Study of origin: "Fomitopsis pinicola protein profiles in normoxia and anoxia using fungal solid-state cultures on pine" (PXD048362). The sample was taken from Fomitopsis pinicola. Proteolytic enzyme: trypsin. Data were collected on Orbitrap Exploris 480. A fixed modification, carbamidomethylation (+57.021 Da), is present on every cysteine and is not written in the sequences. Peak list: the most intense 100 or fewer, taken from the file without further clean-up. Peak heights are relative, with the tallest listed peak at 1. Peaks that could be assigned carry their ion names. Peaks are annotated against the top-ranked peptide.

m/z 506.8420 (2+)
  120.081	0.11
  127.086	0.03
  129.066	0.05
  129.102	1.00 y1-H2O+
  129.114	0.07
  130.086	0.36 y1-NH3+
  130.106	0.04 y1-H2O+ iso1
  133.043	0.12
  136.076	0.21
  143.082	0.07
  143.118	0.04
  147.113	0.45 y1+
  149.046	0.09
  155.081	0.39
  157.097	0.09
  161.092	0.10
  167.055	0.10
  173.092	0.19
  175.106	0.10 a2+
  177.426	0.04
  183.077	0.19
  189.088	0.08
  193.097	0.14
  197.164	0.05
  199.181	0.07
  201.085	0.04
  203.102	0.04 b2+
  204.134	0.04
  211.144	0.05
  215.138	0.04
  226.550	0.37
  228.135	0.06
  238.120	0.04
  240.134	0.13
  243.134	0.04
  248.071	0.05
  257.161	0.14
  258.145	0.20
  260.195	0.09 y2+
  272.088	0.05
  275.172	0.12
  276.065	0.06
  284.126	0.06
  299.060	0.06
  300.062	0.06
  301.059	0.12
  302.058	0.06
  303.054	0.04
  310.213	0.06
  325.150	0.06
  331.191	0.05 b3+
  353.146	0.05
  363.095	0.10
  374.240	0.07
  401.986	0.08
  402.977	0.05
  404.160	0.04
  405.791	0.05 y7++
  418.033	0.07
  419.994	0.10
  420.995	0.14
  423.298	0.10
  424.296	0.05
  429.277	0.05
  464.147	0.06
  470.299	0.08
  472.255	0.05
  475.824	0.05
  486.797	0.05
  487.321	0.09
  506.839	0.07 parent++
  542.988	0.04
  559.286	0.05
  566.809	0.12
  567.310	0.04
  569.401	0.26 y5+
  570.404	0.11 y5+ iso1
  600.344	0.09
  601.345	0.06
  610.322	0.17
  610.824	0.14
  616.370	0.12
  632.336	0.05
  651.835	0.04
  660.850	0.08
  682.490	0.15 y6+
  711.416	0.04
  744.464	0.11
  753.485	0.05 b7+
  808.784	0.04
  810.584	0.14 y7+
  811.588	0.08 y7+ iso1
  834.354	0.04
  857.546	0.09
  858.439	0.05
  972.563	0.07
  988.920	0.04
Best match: TTKLPIVLK (secure, 98%)
PTMs: none | Formula: C48H89N11O12 | Calculated monoisotopic mass: 1011.6692 Da | Precursor mass error: +0.2 ppm | Matched intensity: 30% | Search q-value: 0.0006
Apparently also in the isolation window: EATSCDLKELVQK/3 at m/z 507.59, with b2+ = 201.09, y2+ = 275.17, y3+ = 374.24, y4+ = 487.32, y5+ = 616.37, y6+ = 744.46, y7+ = 857.55